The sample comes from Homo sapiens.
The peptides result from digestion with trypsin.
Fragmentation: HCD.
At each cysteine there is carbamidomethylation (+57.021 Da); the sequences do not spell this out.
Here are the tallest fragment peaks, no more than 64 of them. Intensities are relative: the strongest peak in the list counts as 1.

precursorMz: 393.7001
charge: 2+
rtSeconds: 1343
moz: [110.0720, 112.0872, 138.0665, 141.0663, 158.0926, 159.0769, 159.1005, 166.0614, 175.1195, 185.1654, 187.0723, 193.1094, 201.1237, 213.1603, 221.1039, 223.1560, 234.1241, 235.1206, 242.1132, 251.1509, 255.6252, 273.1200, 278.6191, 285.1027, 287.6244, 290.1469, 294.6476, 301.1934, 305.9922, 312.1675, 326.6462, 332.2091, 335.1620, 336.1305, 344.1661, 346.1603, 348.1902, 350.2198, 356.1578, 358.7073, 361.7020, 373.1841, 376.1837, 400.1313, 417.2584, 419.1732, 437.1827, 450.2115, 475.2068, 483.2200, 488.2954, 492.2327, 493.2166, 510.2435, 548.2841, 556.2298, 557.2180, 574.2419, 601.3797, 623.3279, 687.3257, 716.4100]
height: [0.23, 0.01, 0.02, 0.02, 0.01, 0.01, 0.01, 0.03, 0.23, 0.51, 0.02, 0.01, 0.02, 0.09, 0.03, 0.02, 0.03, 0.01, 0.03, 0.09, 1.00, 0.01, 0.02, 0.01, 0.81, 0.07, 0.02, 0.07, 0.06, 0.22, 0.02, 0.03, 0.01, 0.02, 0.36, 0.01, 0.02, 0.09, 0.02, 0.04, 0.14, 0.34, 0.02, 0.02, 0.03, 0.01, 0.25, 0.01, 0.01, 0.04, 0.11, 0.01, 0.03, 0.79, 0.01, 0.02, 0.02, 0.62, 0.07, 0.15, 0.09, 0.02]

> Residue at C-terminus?
R (arginine).

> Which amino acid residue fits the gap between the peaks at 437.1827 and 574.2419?
The spacing of 137.0592 matches histidine (H), whose residue mass is 137.0589.

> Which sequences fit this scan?
#1 VLHM(ox)DR - firm, 99%

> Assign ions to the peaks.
{"immonium H": 110.0720, "immonium R-NH3": 112.0872, "y1-NH3": 158.0926, "y1": 175.1195, "a2": 185.1654, "b2": 213.1603, "internal LH-CO": 223.1560, "internal LH": 251.1509, "y4-CH4SO^2+": 255.6252, "y2-NH3": 273.1200, "y4-H2O^2+": 278.6191, "internal HM(ox)": 285.1027, "y4^2+": 287.6244, "y2": 290.1469, "y5-CH4SO^2+": 312.1675, "b3-H2O": 332.2091, "y5-H2O^2+": 335.1620, "y5^2+": 344.1661, "b3": 350.2198, "precursor-CH4SO^2+": 361.7020, "y3-CH4SO": 373.1841, "internal HM(ox)D": 400.1313, "y3-H2O": 419.1732, "y3": 437.1827, "y4-CH4SO": 510.2435, "b5-CH4SO": 548.2841, "y4-H2O": 556.2298, "y4-NH3": 557.2180, "y4": 574.2419, "y5-CH4SO": 623.3279, "y5": 687.3257}

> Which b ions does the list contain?
b2 and b3.